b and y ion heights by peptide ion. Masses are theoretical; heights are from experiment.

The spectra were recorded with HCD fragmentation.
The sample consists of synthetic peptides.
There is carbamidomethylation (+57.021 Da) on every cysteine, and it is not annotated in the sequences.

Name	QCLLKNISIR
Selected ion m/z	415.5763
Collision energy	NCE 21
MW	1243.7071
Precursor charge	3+
m/z (Th)	Height	Annotation
175.12	56	y(1)
188.12	20	y(3)(2+)
244.66	21	y(4)(2+)
288.20	133	y(2)
289.10	80	b(2)
301.68	24	y(5)(2+)
365.73	375	y(6)(2+)
375.24	1000	y(3)
402.18	58	b(3)
422.27	257	y(7)(2+)
435.75	20	b(7)(2+)
478.82	409	y(8)(2+)
488.32	285	y(4)
515.26	98	b(4)
558.83	162	y(9)(2+)
602.36	334	y(5)
643.36	31	b(5)
//

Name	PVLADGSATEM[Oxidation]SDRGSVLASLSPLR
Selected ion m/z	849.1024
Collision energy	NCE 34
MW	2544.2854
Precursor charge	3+
m/z (Th)	Height	Annotation
175.12	233	y(1)
197.13	1000	b(2)
310.21	322	b(3)
381.25	85	b(4)
385.26	61	y(3)
472.29	55	y(4)
496.28	92	b(5)
628.38	250	y(12)(2+)
672.40	35	y(6)
729.41	50	y(14)(2+)
743.44	73	y(7)
802.92	57	y(15)(2+)
856.53	48	y(8)
917.97	74	y(17)(2+)
953.49	125	y(18)(2+)
997.00	68	y(19)(2+)
1025.52	336	y(20)(2+)
1083.03	237	y(21)(2+)
1099.65	73	y(11)
1118.55	373	y(22)(2+)
1175.09	377	y(23)(2+)
1224.62	76	y(24)(2+)
//

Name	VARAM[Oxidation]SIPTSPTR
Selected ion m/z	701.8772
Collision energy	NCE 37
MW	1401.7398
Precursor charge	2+
m/z (Th)	Height	Annotation
171.11	204	b(2)
175.12	724	y(1)
327.21	270	b(3)
373.22	182	y(3)
460.25	163	y(4)
652.34	102	y(12)(2+)
658.35	1000	y(6)
745.40	182	b(7)
771.44	454	y(7)
858.47	440	y(8)
1030.54	89	b(10)
//

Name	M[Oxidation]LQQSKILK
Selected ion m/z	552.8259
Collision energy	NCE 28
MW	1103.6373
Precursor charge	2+
m/z (Th)	Height	Annotation
147.11	728	y(1)
260.20	533	y(2)
261.13	384	b(2)
366.69	60	b(6)(2+)
373.28	191	y(3)
389.19	360	b(3)
422.77	164	y(7)(2+)
423.23	91	b(7)(2+)
479.31	141	y(8)(2+)
479.77	42	b(8)(2+)
501.38	106	y(4)
517.24	141	b(4)
588.41	339	y(5)
604.28	110	b(5)
716.47	639	y(6)
732.37	193	b(6)
844.53	1000	y(7)
845.45	510	b(7)
957.61	158	y(8)
958.54	474	b(8)
//

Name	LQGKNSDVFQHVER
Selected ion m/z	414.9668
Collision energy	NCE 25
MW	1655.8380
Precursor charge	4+
m/z (Th)	Height	Annotation
175.12	67	y(1)
202.12	2	y(3)(2+)
242.15	132	b(2)
270.65	145	y(4)(2+)
272.48	4	y(6)(3+)
299.17	4	b(3)
304.16	89	y(2)
305.50	7	y(7)(3+)
314.67	3	b(6)(2+)
334.68	41	y(5)(2+)
372.19	19	b(7)(2+)
372.85	2	y(9)(3+)
403.23	210	y(3)
408.21	233	y(6)(2+)
418.88	6	b(11)(3+)
421.72	4	b(8)(2+)
427.27	6	b(4)
451.90	5	b(12)(3+)
453.57	65	y(11)(3+)
457.75	289	y(7)(2+)
472.57	1000	y(12)(3+)
494.92	5	b(13)(3+)
495.26	4	b(9)(2+)
515.26	471	y(13)(3+)
515.26	471	y(8)(2+)
540.29	354	y(4)
558.78	173	y(9)(2+)
559.29	93	b(10)(2+)
615.80	302	y(10)(2+)
627.81	5	b(11)(2+)
628.34	2	b(6)
668.35	130	y(5)
679.84	19	y(11)(2+)
708.35	20	y(12)(2+)
743.37	17	b(7)
815.42	81	y(6)
842.44	6	b(8)
914.48	15	y(7)
989.51	3	b(9)
1029.51	10	y(8)
1116.54	3	y(9)
1117.56	3	b(10)
//

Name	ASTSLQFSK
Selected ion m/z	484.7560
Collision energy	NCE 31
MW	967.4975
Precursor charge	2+
m/z (Th)	Height	Annotation
147.11	686	y(1)
159.08	581	b(2)
234.14	281	y(2)
311.68	55	y(5)(2+)
355.20	120	y(6)(2+)
381.21	473	y(3)
405.72	171	y(7)(2+)
449.24	38	y(8)(2+)
509.27	423	y(4)
622.36	557	y(5)
709.39	1000	y(6)
810.44	649	y(7)
897.47	240	y(8)
//

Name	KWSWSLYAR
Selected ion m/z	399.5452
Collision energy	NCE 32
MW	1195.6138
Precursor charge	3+
m/z (Th)	Height	Annotation
158.09	115	b(2)(2+)
175.12	562	y(1)
205.11	32	y(3)(2+)
246.16	363	y(2)
315.18	61	b(2)
398.21	15	y(6)(2+)
402.21	61	b(3)
409.22	1000	y(3)
522.30	333	y(4)
588.29	26	b(4)
609.34	135	y(5)
675.32	50	b(5)
//

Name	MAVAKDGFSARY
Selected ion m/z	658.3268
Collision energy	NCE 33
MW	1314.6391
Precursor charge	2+
m/z (Th)	Height	Annotation
182.08	85	y(1)
203.08	806	b(2)
302.15	478	b(3)
338.18	23	y(2)
373.19	63	b(4)
409.22	37	y(3)
472.24	244	y(8)(2+)
496.25	101	y(4)
507.75	234	y(9)(2+)
557.29	196	y(10)(2+)
567.79	32	b(11)(2+)
592.81	198	y(11)(2+)
616.31	74	b(6)
643.32	63	y(5)
700.34	735	y(6)
815.37	1000	y(7)
943.46	548	y(8)
1014.50	679	y(9)
1113.57	175	y(10)
1184.61	43	y(11)
//

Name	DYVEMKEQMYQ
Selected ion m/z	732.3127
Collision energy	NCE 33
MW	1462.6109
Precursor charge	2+
m/z (Th)	Height	Annotation
147.08	1000	y(1)
279.10	635	b(2)
310.14	377	y(2)
378.17	181	b(3)
441.18	25	y(3)
479.21	20	y(7)(2+)
507.21	144	b(4)
569.24	29	y(4)
638.25	35	b(5)
698.28	9	y(5)
766.34	13	b(6)
826.38	80	y(6)
895.39	48	b(7)
957.42	69	y(7)
1023.45	77	b(8)
1086.46	84	y(8)
1154.49	33	b(9)
1185.53	32	y(9)
//